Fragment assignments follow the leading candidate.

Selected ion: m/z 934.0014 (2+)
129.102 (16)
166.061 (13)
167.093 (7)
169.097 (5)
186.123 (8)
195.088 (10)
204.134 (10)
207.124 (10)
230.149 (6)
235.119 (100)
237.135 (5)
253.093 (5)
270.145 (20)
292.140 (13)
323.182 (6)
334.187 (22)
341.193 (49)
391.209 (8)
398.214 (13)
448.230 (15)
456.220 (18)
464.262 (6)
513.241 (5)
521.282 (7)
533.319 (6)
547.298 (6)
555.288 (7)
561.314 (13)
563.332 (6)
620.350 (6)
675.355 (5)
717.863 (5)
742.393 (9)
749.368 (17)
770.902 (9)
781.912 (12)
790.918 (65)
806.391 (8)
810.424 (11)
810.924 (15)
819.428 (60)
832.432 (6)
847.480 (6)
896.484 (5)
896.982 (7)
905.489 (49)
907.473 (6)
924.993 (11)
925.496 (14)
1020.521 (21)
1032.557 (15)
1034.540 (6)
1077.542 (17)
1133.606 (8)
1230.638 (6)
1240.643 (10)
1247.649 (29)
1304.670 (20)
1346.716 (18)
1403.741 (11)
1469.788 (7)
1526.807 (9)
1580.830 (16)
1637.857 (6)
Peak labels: no ion series assigned
Putative IDs: no reliable match

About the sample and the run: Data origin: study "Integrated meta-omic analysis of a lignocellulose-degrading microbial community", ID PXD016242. Experimental condition: organism: SEM1b microbial consortium (Ruminiclostridium thermocellum, Coprothermobacter proteolyticus, Methanothermobacter thermautotrophicus and others); material: cells from culture; medium: spruce cellulose medium; time: 23 h. Enzyme used for proteolysis: trypsin. Data were collected with HCD fragmentation on Q Exactive.